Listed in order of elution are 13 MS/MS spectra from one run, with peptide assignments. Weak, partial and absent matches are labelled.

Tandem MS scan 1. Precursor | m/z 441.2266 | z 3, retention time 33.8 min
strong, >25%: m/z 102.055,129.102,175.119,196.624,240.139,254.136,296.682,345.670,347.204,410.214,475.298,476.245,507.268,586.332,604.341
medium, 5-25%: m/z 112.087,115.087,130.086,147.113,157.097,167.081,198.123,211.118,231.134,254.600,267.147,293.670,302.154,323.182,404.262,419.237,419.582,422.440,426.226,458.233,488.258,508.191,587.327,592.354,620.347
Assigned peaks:
mz,ion
147.113,y1 +K
404.262,y3 +TR
475.298,y4 +A
604.341,y5 +E
508.191,b4
254.600,b4²⁺
129.102,y1-H2O
130.086,y1-NH3
586.332,y5-H2O
293.670,y5-H2O²⁺
167.081,b2-H3PO4
323.182,b3-H3PO4
410.214,b4-H3PO4
507.268,b5-H3PO4
254.136,b5-H3PO4²⁺
620.347,b6-H3PO4
458.233,int. EATR
102.055,imm. E
112.087,imm. R-NH3
Peptide call: S[+79.9663]PRSPLEATRK
Chance of being right: 75%
Also possible: SPRS[+79.9663]PLEATRK (20%)
Protein's organism: Homo sapiens
Neutral mass: 1320.658 Da

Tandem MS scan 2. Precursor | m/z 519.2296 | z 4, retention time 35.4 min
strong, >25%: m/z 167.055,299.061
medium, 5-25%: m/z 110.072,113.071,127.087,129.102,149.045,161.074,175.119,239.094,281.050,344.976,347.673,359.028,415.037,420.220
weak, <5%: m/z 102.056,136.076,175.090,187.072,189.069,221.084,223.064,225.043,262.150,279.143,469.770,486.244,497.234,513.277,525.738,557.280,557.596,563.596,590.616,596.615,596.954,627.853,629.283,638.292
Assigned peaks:
mz,ion
175.119,y1 +R
262.150,y2 +S
420.220,y4 +SA
557.280,y5 +H
279.143,y5²⁺
347.673,y6²⁺ +H
497.234,y9²⁺ +PSD
525.738,y10²⁺ +G
638.292,y13²⁺ +PGA
629.283,y18³⁺
189.069,b2 +GM
161.074,a2
110.072,imm. H
Peptide call: GMVTRSS[+79.9663]PGAGPSDHHSASR
Chance of being right: 70%
Also possible: GMVTRS[+79.9663]SPGAGPSDHHSASR (10%); GMVT[+79.9663]RSSPGAGPSDHHSASR (5%)
Protein's organism: Homo sapiens
Neutral mass: 2072.889 Da

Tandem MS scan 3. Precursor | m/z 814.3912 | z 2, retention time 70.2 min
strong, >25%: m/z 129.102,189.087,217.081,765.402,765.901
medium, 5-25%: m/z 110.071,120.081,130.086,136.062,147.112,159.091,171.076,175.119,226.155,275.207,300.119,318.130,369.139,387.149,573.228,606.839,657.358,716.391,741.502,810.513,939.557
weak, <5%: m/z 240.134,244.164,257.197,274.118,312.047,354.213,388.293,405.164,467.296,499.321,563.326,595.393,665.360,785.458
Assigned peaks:
mz,ion
147.112,y1 +K
275.207,y2 +K
388.293,y3 +I
741.502,y6 +PKQ
217.081,b2 +SE
318.130,b3 +T
405.164,b4 +S
129.102,y1-H2O
130.086,y1-NH3
257.197,y2-H2O
499.321,y4-NH3
810.513,y7-H3PO4
939.557,y8-H3PO4
563.326,y9-H3PO4²⁺
606.839,y10-H3PO4²⁺
657.358,y11-H3PO4²⁺
300.119,b3-H2O
387.149,b4-H2O
573.228,b5-H2O
189.087,a2
765.402,prec-H3PO4²⁺
226.155,int. PK
274.118,int. SW
354.213,int. PKQ
467.296,int. PKQI
595.393,int. PKQIK
159.091,imm. W
765.901,prec-H3PO4²⁺ M+1
Peptide call: SETSWES[+79.9663]PKQIKK
Chance of being right: 99%
Also possible: none close
Theoretical neutral mass: 1626.7655 Da
Intensity explained: 84%
Bonds covered: 7 of 12
Protein's organism: Homo sapiens
Neutral mass: 1626.768 Da
Order not fixed by the main ion series: S1-E2, W5-S7, P8-Q10

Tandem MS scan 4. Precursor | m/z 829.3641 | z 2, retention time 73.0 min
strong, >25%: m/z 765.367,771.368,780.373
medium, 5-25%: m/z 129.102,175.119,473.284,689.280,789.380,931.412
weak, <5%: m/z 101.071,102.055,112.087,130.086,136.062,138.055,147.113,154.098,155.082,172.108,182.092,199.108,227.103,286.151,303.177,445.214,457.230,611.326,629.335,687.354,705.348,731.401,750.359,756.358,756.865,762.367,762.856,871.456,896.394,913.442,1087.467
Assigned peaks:
mz,ion
175.119,y1 +R
303.177,y2 +Q
473.284,y4 +GL
445.214,b5
689.280,b7 +ED
931.412,b9 +LE
286.151,y2-NH3
629.335,y6-H3PO4
871.456,y8-H3PO4
1087.467,b11-H3PO4
780.373,prec-H3PO4²⁺
101.071,imm. Q
102.055,imm. E
112.087,imm. R-NH3
Peptide call: SSGGREDLESS[+79.9663]GLQR
Chance of being right: 60%
Also possible: SSGGREDLES[+79.9663]SGLQR (30%)
Protein's organism: Homo sapiens
Neutral mass: 1656.714 Da

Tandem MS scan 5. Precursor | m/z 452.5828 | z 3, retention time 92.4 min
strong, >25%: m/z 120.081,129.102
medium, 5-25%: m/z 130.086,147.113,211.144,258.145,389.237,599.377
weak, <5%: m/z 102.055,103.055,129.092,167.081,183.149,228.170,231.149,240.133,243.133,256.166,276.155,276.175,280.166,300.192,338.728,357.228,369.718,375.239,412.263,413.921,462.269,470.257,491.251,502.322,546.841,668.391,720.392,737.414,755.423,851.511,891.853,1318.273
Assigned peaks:
mz,ion
147.113,y1 +K
276.155,y2 +E
389.237,y3 +I
502.322,y4 +L
599.377,y5 +P
300.192,y5²⁺
491.251,y8²⁺ +KSS[+79.9663]
276.175,b2 +FK
375.239,b3 +V
129.102,y1-H2O
130.086,y1-NH3
258.145,y2-H2O
668.391,y6-H3PO4
755.423,y7-H3PO4
357.228,b3-H2O
183.149,int. PL-CO
211.144,int. PL
228.170,int. KV
243.133,int. IE
102.055,imm. E
120.081,imm. F
Peptide call: FKVKSS[+79.9663]PLIEK
Chance of being right: 75%
Also possible: FKVKS[+79.9663]SPLIEK (20%)
Protein's organism: Homo sapiens
Neutral mass: 1354.727 Da

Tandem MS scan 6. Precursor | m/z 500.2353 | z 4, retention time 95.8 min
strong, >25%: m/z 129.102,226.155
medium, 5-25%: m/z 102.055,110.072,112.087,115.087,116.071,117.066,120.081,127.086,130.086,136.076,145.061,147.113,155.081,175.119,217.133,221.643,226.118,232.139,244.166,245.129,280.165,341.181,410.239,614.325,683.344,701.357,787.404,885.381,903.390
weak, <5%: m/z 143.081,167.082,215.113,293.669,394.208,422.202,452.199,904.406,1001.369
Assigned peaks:
mz,ion
147.113,y1 +K
244.166,y2 +P
1001.369,y8
145.061,b2 +SG
614.325,b6
701.357,b7 +S
129.102,y1-H2O
130.086,y1-NH3
226.155,y2-H2O
410.239,y4-H3PO4
903.390,y8-H3PO4
452.199,y8-H3PO4²⁺
683.344,b7-H2O
117.066,a2
120.081,imm. F
Peptide call: SGPKPFSAPKPQTS[+79.9663]PS[+79.9663]PK
Chance of being right: 70%
Also possible: SGPKPFSAPKPQT[+79.9663]SPS[+79.9663]PK (10%)
Protein's organism: Homo sapiens
Neutral mass: 1996.912 Da

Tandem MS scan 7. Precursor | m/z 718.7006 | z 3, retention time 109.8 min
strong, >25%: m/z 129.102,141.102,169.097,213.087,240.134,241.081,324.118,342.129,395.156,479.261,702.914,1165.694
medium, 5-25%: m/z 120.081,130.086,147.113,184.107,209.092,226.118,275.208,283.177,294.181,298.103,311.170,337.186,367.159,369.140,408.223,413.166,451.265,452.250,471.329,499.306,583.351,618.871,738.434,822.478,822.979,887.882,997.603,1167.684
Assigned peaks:
mz,ion
147.113,y1 +K
275.208,y2 +K
471.329,y4 +PV
997.603,y9
499.306,y9²⁺
1165.694,y11 +PA
583.351,y11²⁺
618.871,y12²⁺ +A
702.914,y14²⁺ +PA
738.434,y15²⁺ +A
822.478,y17²⁺ +PA
129.102,y1-H2O
130.086,y1-NH3
241.081,b2-H3PO4
342.129,b3-H3PO4
413.166,b4-H3PO4
240.134,int. APA
311.170,int. APAA
337.186,int. PAAP
408.223,int. PAAPA
479.261,int. PAAPAA
822.979,y17²⁺ M+1
Peptide call: [+42.0106]-S[+79.9663]ETAPAAPAAPAPAEKTPVKK
Chance of being right: 75%
Also possible: [+42.0106]-SET[+79.9663]APAAPAAPAPAEKTPVKK (25%)
Protein's organism: Homo sapiens
Neutral mass: 2153.080 Da

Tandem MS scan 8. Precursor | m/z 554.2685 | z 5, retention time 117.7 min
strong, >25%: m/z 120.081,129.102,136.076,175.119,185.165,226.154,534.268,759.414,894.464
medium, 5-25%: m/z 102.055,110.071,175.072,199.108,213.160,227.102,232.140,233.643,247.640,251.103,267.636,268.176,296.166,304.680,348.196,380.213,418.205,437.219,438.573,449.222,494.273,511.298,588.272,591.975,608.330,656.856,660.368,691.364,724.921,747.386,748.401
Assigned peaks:
mz,ion
175.119,y1 +R
437.219,y3 +FD
534.268,y4 +P
267.636,y4²⁺
759.414,y6 +PK
380.213,y6²⁺
608.330,y10²⁺
656.856,y11²⁺ +P
511.298,b4
304.680,b5²⁺ +P
348.196,b6²⁺ +S
449.222,b8²⁺ +SD
588.272,b10²⁺ +YD
691.364,y12-H3PO4²⁺
268.176,b2-NH3
494.273,b4-NH3
247.640,b4-NH3²⁺
296.166,b5-NH3²⁺
175.072,int. SS
199.108,int. PE-CO
226.154,int. PK
227.102,int. PE
102.055,imm. E
120.081,imm. F
136.076,imm. Y
Peptide call: KRPEPSSDYDLS[+79.9663]PAKQEPKPFDR
Chance of being right: 98%
Also possible: none close
Theoretical neutral mass: 2766.3014 Da
Intensity explained: 64%
Bonds covered: 11 of 22
Protein's organism: Homo sapiens
Neutral mass: 2766.306 Da
Order not fixed by the main ion series: K1-E4, S7-D8, Y9-D10, L11-S12, A14-E17, P18-K19, F21-D22

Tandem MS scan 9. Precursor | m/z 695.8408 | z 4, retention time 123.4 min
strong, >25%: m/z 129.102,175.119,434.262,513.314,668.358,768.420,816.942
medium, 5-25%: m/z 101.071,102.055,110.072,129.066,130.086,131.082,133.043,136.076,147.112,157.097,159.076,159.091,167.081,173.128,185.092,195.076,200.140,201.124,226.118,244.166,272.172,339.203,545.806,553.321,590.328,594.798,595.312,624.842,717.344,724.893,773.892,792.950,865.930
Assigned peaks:
mz,ion
175.119,y1 +R
513.314,y4 +PQI
434.262,y7²⁺ +PTR
594.798,y10²⁺ +PGS[+79.9663]
717.344,y13²⁺ +SAS
773.892,y14²⁺ +L
865.930,y16²⁺ +PS
159.076,b2 +TG
545.806,y10-H3PO4²⁺
624.842,y12-H3PO4²⁺
668.358,y13-H3PO4²⁺
768.420,y15-H3PO4²⁺
816.942,y16-H3PO4²⁺
131.082,a2
244.166,a3
157.097,int. SP-CO
167.081,int. SP-H2O
173.128,int. SL-CO
185.092,int. SP
201.124,int. SL
226.118,int. PQ
339.203,int. PQI
101.071,imm. Q
133.043,imm. C(cam)
Peptide call: TGLKTSQC[+57.0215]SSPSLSASPGS[+79.9663]PTRPQIR
Chance of being right: 90%
Also possible: none close
Theoretical neutral mass: 2779.3324 Da
Intensity explained: 62%
Bonds covered: 8 of 25
Protein's organism: Homo sapiens
Neutral mass: 2779.334 Da
Order not fixed by the main ion series: T1-G2, L3-S10, P11-S12, S14-S16, P17-S19, P20-R22, P23-I25

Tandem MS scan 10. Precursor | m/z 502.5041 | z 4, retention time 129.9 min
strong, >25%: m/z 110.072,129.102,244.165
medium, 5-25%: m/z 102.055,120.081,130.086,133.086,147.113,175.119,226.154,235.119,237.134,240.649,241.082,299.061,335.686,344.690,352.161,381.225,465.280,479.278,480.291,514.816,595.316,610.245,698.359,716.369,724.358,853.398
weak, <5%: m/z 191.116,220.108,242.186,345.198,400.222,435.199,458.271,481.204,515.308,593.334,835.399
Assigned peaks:
mz,ion
147.113,y1 +K
244.165,y2 +P
381.225,y3 +H
191.116,y3²⁺
480.291,y4 +V
240.649,y4²⁺
595.316,y5 +D
724.358,y6 +E
853.398,y7 +E
242.186,b2 +LK
129.102,y1-H2O
130.086,y1-NH3
226.154,y2-H2O
835.399,y7-H2O
479.278,b8-H3PO4²⁺
593.334,b10-H3PO4²⁺
235.119,int. HP
237.134,int. VH
352.161,int. DVH
481.204,int. EDVH
102.055,imm. E
110.072,imm. H
120.081,imm. F
Peptide call: LKETRIS[+79.9663]FVEEDVHPK
Chance of being right: 70%
Also possible: LKET[+79.9663]RISFVEEDVHPK (25%)
Protein's organism: Homo sapiens
Neutral mass: 2005.987 Da

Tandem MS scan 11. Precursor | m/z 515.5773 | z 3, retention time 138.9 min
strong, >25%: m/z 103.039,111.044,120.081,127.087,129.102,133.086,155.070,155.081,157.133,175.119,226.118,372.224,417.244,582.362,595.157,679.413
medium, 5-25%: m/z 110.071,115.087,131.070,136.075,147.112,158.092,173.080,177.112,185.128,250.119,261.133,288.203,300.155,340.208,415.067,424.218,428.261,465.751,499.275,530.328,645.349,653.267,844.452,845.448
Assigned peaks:
mz,ion
147.112,y1 +K
372.224,y3 +PQ
582.362,y5 +PL
679.413,y6 +P
340.208,y6²⁺
417.244,y8²⁺ +GP
415.067,b3 +C[+57.0215]SS[+79.9663]
129.102,y1-H2O
595.157,b5-H2O
Peptide call: C[+57.0215]SS[+79.9663]PTVGPPPLPQK
Chance of being right: 60%
Also possible: C[+57.0215]S[+79.9663]SPTVGPPPLPQK (25%)
Protein's organism: Homo sapiens
Neutral mass: 1543.710 Da

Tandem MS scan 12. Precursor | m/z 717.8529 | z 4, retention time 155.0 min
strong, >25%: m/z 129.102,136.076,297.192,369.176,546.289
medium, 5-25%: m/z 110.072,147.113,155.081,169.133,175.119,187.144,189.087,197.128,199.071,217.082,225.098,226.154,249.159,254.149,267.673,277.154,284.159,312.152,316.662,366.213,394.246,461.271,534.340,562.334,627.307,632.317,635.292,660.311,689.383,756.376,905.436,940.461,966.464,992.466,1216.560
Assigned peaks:
mz,ion
175.119,y1 +R
546.289,y4 +PHH
905.436,y7 +PFD
992.466,y8 +S
1216.560,y10 +SH
756.376,y13²⁺ +PVV
940.461,y17²⁺
627.307,y17³⁺
217.082,b2 +ES
199.071,b2-H2O
312.152,b3-H2O
189.087,a2
155.081,int. PG
169.133,int. PV-CO
197.128,int. PV
225.098,int. SH
254.149,int. VPG
297.192,int. PAK
369.176,int. PGVD
660.311,int. PAKS[+79.9663]PV
110.072,imm. H
Peptide call: ESIPAKS[+79.9663]PVPGVDPVVSHSPFDPHHR
Chance of being right: 85%
Also possible: none close
Theoretical neutral mass: 2867.3756 Da
Intensity explained: 63%
Bonds covered: 8 of 25
Protein's organism: Homo sapiens
Neutral mass: 2867.382 Da
Order not fixed by the main ion series: E1-S2, I3-V9, P10-D13, P14-V16, S17-H18, P20-D22, P23-H25

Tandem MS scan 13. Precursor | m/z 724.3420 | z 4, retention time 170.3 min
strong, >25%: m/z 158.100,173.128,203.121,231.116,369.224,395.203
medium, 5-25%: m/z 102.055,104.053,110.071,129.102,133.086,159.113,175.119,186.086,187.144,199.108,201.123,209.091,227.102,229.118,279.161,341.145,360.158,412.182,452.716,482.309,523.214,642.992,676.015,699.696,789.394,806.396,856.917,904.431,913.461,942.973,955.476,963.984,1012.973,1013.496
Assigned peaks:
mz,ion
175.119,y1 +R
279.161,y4²⁺ +PRE
1012.973,y16²⁺
231.116,b2 +MV
360.158,b3 +E
789.394,y6-H3PO4
395.203,y6-H3PO4²⁺
904.431,y7-H3PO4
452.716,y7-H3PO4²⁺
806.396,y13-H3PO4²⁺
856.917,y14-H3PO4²⁺
913.461,y15-H3PO4²⁺
963.984,y16-H3PO4²⁺
203.121,a2
173.128,int. VT-CO
186.086,int. NA
199.108,int. TP
201.123,int. VT
209.091,int. EP-H2O
227.102,int. EP
229.118,int. VE
341.145,int. PEN
412.182,int. PENA
102.055,imm. E
104.053,imm. M
Peptide call: MVEPENAVTITPLRPEDDYS[+79.9663]PRER
Chance of being right: 90%
Also possible: none close
Theoretical neutral mass: 2893.3317 Da
Intensity explained: 69%
Bonds covered: 5 of 23
Protein's organism: Homo sapiens
Neutral mass: 2893.339 Da
Order not fixed by the main ion series: M1-V2, P4-V8, T9-S20, P21-E23

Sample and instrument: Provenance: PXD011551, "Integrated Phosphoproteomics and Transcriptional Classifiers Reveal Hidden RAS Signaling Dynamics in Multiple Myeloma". The sample was sourced from Homo sapiens. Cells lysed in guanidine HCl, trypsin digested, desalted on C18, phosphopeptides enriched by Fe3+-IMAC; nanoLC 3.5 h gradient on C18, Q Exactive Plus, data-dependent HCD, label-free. Sample conditions: health: multiple myeloma; strain: AMO-1; extract: phosphopeptide enrichment (Fe3+-IMAC). Protease for the digest: trypsin. Tandem mass spectra were obtained on Q Exactive Plus by means of HCD fragmentation.